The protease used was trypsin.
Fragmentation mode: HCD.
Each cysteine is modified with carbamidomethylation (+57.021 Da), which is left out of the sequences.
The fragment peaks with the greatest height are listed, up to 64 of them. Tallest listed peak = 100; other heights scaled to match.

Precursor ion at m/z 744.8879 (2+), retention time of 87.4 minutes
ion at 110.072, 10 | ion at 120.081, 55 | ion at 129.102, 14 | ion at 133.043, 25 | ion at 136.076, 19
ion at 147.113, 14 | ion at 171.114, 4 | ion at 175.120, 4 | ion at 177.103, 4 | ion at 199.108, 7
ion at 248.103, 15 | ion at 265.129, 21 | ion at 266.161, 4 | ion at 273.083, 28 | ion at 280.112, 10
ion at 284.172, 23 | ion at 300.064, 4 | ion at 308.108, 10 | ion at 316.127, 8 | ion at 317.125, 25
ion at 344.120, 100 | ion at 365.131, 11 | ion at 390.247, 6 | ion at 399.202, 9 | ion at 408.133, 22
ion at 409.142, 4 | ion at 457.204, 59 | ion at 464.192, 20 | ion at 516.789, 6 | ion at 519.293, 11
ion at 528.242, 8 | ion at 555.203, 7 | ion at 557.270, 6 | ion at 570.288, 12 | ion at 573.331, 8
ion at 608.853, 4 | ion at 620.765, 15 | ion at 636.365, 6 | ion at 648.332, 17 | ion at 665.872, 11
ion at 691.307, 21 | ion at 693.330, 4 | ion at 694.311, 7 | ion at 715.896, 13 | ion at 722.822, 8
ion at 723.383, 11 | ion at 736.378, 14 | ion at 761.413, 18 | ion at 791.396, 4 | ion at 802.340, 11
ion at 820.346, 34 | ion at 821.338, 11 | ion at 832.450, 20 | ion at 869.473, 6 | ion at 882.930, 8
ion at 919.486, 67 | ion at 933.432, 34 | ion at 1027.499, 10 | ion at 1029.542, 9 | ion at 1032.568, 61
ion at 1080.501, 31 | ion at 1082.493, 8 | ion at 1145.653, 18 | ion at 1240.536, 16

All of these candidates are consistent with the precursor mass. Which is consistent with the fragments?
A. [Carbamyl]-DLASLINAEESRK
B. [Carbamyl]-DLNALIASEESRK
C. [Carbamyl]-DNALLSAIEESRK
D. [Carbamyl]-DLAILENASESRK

Choice C ([Carbamyl]-DNALLSAIEESRK).

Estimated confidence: 0.99
Annotated peaks:
b(3) 344.120
y(8) 919.486
y(9) 1032.568
b(4) 457.204
b(2) 273.083
y(7) 832.450
y(10) 1145.653
y(6) 761.413
y(5) 648.332
p-NH3^2 736.378
y(1) 147.113
y(1)-H2O 129.102
b(5) 570.288
y(4) 519.293
y(12)^2 665.872
b(10)-NH3 1082.493
a(3) 316.127
y(10)^2 573.331
y(9)^2 516.789
y(3) 390.247
y(11)^2 608.853